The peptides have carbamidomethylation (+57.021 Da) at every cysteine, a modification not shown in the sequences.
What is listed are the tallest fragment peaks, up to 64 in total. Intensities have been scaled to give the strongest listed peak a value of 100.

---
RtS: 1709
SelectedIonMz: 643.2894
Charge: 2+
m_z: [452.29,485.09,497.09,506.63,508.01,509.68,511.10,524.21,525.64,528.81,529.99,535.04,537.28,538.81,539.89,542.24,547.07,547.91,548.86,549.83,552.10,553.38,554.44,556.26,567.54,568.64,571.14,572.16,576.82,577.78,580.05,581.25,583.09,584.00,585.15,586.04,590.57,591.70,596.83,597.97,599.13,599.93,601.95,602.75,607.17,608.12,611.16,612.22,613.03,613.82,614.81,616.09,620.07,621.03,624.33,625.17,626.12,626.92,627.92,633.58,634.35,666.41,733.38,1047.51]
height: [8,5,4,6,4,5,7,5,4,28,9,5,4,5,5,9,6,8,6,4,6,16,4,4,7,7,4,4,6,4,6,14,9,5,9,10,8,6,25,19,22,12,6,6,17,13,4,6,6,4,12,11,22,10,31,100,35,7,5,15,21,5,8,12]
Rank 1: (pyro)-QTEDYITGRYG
Match probability: 95%
Mods: cyclisation to pyroglutamate on the N-terminus | Mass error: +1.6 ppm | Share of listed intensity explained: 15% | Observed mass: 1284.564 Da | Stretches of unproven order: Q1-Y5, G8-R9, Y10-G11
Identified fragments: 452.29 y4, 553.38 y5, 554.44 y5 M+1, 620.07 b5, 621.03 b5 M+1, 634.35 p-H2O++, 666.41 y6, 733.38 b6, 1047.51 b9

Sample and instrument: Digested with trypsin. How were the spectra acquired? On LTQ Orbitrap Elite, using CID. Expect fragment mass errors of up to 0.5 m/z.